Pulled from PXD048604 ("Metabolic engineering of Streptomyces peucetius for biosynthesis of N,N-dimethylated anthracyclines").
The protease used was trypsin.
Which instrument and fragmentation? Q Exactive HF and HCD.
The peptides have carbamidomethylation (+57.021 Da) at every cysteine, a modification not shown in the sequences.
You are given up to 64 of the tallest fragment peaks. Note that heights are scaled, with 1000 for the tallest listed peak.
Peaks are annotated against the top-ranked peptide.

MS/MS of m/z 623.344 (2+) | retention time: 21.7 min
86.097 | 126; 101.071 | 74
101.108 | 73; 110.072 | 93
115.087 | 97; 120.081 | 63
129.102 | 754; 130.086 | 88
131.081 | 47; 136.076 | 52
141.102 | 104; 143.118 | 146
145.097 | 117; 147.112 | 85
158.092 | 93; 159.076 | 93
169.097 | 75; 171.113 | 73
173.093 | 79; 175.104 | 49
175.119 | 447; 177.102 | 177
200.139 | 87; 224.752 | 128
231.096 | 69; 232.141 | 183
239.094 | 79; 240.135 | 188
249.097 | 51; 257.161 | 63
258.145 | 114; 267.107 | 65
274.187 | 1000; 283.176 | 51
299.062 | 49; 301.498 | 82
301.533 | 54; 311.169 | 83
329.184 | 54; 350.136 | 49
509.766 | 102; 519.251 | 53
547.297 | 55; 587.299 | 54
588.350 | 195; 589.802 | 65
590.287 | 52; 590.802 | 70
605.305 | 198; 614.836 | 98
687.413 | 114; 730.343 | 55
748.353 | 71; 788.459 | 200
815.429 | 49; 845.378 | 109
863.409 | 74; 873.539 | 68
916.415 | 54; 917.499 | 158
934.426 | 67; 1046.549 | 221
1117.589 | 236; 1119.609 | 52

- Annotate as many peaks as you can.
  - y(1), 175.119
- y(5), 588.350
- y(6), 687.413
- y(7), 788.459
- y(8), 917.499
- y(9), 1046.549
- y(10), 1117.589
- b(2), 200.139
- b(3), 329.184
- y(1)-NH3, 158.092
- b(3)-H2O, 311.169
- a(1), 101.108
- prec-NH3++, 614.836

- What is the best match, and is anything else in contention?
  1. KAEETVTVVNR (98%)